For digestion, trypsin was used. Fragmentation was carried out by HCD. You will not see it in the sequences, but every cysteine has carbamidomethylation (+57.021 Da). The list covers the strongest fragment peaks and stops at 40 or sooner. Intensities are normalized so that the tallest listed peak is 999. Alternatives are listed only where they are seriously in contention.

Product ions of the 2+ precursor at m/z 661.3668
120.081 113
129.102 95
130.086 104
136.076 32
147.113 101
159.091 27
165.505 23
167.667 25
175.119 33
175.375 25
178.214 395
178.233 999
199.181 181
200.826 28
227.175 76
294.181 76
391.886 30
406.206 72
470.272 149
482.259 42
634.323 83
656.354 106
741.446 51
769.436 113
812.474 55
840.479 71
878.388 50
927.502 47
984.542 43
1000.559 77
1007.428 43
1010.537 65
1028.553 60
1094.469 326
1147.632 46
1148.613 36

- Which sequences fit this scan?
  RVVDWLASTFK, 99%

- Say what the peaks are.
  - imm(F), 120.081
- y1-H2O, 129.102
- y1-NH3, 130.086
- y1, 147.113
- imm(W), 159.091
- y2, 294.181
- b4, 470.272
- y4, 482.259
- b5, 656.354
- a6, 741.446
- b6, 769.436
- a7, 812.474
- b7, 840.479
- b8, 927.502
- a9, 1000.559
- b9-H2O, 1010.537
- b9, 1028.553